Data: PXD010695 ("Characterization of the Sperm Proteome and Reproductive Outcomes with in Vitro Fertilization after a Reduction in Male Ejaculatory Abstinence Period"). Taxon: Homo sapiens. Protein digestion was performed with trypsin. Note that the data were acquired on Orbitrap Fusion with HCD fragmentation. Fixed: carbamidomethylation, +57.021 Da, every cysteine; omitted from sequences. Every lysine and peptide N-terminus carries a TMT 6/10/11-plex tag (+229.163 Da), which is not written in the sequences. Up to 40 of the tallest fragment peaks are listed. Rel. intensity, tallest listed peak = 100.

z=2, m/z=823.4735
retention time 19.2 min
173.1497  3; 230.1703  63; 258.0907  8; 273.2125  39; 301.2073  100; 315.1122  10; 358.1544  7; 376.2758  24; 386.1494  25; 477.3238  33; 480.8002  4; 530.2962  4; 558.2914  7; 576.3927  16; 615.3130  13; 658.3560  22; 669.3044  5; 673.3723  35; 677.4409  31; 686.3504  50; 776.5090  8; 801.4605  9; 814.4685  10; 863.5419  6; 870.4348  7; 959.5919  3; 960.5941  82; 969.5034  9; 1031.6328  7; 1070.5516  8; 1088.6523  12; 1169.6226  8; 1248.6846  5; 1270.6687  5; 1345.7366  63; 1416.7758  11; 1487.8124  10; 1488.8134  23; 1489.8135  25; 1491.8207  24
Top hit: APCGAPSVTVTK (prob. 0.99)
Modifications: only the fixed ones
Precursor mass error: +3.0 ppm
Matched intensity: 86%
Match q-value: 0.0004
Protein: Outer dense fiber protein 2 (ODF2, Q5BJF6)
Protein positions: 31-42
Taxon: Homo sapiens
Observed mass: 1644.932 Da
Explained peaks: 230.17: intact tag, 258.09: PC internal, 273.21: a1, 301.21: b1, 315.11: PCG internal, 376.28: y1, 386.15: PCGA internal, 477.32: y2, 480.80: y7++, 530.30: a3, 558.29: b3, 576.39: y3, 615.31: b4, 658.36: a5, 673.37: y11++, 677.44: y4, 686.35: b5, 776.51: y5, 814.47: precursor-H2O++, 863.54: y6, 870.43: b7, 960.59: y7, 969.50: b8, 1031.63: y8, 1070.55: b9, 1088.65: y9, 1169.62: b10, 1248.68: y10, 1270.67: b11, 1345.74: y11